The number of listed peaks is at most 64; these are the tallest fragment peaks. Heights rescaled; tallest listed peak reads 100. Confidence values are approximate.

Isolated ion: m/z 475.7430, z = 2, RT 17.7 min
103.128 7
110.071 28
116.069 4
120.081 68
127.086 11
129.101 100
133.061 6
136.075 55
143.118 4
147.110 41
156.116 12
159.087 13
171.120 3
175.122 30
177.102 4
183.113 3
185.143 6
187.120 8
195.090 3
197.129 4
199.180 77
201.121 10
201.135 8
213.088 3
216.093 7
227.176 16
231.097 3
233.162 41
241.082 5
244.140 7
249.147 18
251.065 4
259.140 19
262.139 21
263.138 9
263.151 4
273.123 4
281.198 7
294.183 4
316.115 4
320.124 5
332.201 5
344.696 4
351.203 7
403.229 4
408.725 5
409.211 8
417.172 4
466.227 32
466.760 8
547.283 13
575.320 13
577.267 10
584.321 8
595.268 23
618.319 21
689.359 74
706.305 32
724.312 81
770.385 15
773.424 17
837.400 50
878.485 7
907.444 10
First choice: LLEEGFDK - 99%
Modified residues: none | Elemental formula: C43H67N9O15 | Calculated mass: 949.4757 Da | Mass error: -4.4 ppm | Matched intensity: 53% | Bonds covered: 6 of 7 | Order taken from the database: D7-K8
Fragment assignments: y2 (262.139), y3 (409.211), y4 (466.227), y5 (595.268), y6 (724.312), y7 (837.400), b2 (227.176), b6 (689.359), y1-H2O (129.101), y5-H2O (577.267), y6-H2O (706.305), a2 (199.180), internal-EEG (316.115), internal-GFD (320.124), F immonium (120.081)

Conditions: The digestion used trypsin.